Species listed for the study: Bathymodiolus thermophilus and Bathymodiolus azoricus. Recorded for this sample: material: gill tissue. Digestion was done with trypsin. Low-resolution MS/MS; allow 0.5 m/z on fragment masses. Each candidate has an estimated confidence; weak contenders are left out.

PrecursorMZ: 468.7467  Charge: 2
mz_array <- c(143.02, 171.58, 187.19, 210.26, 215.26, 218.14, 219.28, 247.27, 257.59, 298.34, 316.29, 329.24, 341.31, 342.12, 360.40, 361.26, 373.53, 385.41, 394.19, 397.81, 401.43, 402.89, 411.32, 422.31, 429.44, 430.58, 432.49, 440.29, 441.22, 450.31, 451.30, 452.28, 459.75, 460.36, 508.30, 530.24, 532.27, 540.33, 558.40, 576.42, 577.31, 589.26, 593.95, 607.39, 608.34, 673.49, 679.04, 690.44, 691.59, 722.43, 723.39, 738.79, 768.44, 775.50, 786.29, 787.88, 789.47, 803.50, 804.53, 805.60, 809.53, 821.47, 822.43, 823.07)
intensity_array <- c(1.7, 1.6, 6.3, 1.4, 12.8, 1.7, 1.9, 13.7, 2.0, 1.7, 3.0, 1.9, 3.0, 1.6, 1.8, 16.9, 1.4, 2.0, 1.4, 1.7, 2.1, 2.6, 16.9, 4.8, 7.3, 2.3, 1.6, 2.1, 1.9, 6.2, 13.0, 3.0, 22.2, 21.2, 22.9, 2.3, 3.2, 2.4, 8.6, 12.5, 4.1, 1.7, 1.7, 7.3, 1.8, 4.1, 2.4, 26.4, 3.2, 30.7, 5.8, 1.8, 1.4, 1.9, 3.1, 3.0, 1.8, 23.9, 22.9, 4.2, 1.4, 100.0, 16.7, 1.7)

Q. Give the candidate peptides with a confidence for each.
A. TITLFNMP [99%]

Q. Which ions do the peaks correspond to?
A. 187.19 (a2) | 215.26 (b2) | 247.27 (y2) | 316.29 (b3) | 361.26 (y3) | 401.43 (a4) | 411.32 (b4-H2O) | 429.44 (b4) | 430.58 (b4 M+1) | 459.75 (precursor-H2O++) | 508.30 (y4) | 558.40 (b5-H2O) | 576.42 (b5) | 577.31 (b5 M+1) | 673.49 (b6-NH3) | 690.44 (b6) | 691.59 (b6 M+1) | 722.43 (y6) | 723.39 (y6 M+1) | 803.50 (b7-H2O) | 821.47 (b7) | 822.43 (b7 M+1)

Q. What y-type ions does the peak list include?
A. y2, y3, y4 and y6.